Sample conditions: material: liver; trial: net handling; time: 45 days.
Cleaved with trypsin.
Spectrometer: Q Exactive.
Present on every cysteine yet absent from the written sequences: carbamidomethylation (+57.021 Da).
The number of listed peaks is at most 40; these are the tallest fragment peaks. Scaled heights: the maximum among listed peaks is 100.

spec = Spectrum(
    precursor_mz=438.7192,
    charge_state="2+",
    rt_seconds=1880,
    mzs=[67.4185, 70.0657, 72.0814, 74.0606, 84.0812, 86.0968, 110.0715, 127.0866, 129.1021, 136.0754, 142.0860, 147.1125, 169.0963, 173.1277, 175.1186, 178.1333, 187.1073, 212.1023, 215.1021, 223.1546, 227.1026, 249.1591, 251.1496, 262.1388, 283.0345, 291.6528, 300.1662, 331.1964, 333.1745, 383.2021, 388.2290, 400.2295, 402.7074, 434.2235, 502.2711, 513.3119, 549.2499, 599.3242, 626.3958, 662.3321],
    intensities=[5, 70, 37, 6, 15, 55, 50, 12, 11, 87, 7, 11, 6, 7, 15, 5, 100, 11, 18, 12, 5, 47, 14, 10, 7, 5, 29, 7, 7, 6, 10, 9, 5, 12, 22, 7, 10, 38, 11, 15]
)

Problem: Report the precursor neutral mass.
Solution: Neutral mass: 875.424 Da; formula: (m/z − 1.00728) × 2.

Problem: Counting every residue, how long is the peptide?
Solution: 8 residues in total.

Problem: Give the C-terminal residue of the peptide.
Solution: K, lysine.

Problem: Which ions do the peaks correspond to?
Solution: [(147.11, "y1"), (262.14, "y2"), (333.17, "y3"), (434.22, "y4"), (549.25, "y5"), (662.33, "y6"), (215.10, "b2"), (129.10, "y1-H2O"), (187.11, "a2"), (72.08, "V immonium"), (74.06, "T immonium"), (84.08, "K-NH3 immonium"), (86.10, "L/I immonium")]

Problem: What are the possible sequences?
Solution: {"DVLDTADK": 0.98}

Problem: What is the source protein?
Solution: Cytochrome c oxidase subunit 4 (Cox4b, A0A0F6MX34), residues 61 to 68.